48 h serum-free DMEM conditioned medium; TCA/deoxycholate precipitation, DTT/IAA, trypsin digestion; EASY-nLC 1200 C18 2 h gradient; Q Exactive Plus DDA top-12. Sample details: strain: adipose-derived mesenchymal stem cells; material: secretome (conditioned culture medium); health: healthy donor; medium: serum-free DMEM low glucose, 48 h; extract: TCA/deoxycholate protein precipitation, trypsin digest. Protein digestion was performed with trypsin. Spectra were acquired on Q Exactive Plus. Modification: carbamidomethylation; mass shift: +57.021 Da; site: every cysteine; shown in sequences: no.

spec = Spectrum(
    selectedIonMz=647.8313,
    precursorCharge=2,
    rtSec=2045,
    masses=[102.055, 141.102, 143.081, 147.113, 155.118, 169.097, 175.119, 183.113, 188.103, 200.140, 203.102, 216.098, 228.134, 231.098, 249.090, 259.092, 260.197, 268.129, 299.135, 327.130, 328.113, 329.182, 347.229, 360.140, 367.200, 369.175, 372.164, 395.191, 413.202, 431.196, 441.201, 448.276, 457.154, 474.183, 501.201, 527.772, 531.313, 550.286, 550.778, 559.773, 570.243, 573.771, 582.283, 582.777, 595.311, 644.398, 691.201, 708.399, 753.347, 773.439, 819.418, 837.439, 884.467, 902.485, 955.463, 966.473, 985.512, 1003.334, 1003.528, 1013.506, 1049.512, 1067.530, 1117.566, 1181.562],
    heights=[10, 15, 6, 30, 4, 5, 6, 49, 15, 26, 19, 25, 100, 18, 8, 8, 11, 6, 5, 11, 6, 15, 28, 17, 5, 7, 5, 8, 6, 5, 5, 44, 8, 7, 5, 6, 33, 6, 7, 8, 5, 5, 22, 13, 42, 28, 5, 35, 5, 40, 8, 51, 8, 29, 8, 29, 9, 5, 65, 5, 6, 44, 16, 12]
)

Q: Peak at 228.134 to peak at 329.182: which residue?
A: With a residue mass of 101.048, threonine (T) matches the gap of 101.048.

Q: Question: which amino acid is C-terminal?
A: K = lysine.

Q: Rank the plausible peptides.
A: INTEEIM(ox)TSLK (confidence 99%)

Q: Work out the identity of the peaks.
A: 102.055: imm E | 147.113: y_1 | 188.103: int(NT-CO) | 200.140: a_2 | 203.102: int(TE-CO) | 216.098: int(NT) | 228.134: b_2 | 231.098: int(TE) | 249.090: int(M(ox)T) | 259.092: int(EE) | 260.197: y_2 | 329.182: b_3 | 347.229: y_3 | 360.140: int(TEE) | 441.201: b_4-NH3 | 448.276: y_4 | 474.183: int(NTEE) | 531.313: y_5-CH4SO | 570.243: b_5-NH3 | 582.283: y_10-H2O++ | 582.777: y_10-NH3++ | 595.311: y_5 | 644.398: y_6-CH4SO | 708.399: y_6 | 773.439: y_7-CH4SO | 837.439: y_7 | 902.485: y_8-CH4SO | 966.473: y_8 | 1003.528: y_9-CH4SO | 1049.512: y_9-H2O | 1067.530: y_9 | 1181.562: y_10